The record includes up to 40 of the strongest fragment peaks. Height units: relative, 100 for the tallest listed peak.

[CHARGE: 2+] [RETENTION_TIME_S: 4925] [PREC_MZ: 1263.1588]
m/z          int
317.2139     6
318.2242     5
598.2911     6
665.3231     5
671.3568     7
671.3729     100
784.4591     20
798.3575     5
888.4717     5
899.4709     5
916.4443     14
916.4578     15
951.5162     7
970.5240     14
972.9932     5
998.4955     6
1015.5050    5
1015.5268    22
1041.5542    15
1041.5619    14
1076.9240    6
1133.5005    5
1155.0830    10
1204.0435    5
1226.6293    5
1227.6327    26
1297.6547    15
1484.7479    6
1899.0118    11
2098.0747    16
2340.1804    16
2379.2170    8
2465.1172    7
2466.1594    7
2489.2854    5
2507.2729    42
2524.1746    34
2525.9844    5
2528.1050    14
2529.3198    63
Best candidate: ALGWSTSNVVNVAGQAADLPDAAVAK (99%)
Modified residues: none | Molecular formula: C110H177N31O37 | Error: +4.3 ppm | Backbone bonds with an ion: 13 of 25 | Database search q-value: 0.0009 | Protein match: Uncharacterized protein (A0A6M4B9K2) | Protein positions: 167-192
Identified fragments:
m/z 671.3729: y7
m/z 1227.6327: y25(2+)
m/z 1015.5268: b10
m/z 784.4591: y8
m/z 2098.0747: y22
m/z 1297.6547: y14
m/z 1041.5542: y11
m/z 916.4578: b9
m/z 970.5240: y10
m/z 2379.2170: b25
m/z 998.4955: b10-NH3
m/z 317.2139: y3
m/z 598.2911: b6-H2O
m/z 1484.7479: b15
m/z 899.4709: y9
m/z 1226.6293: y13

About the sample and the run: Enzyme used for proteolysis: trypsin. Which instrument? timsTOF HT.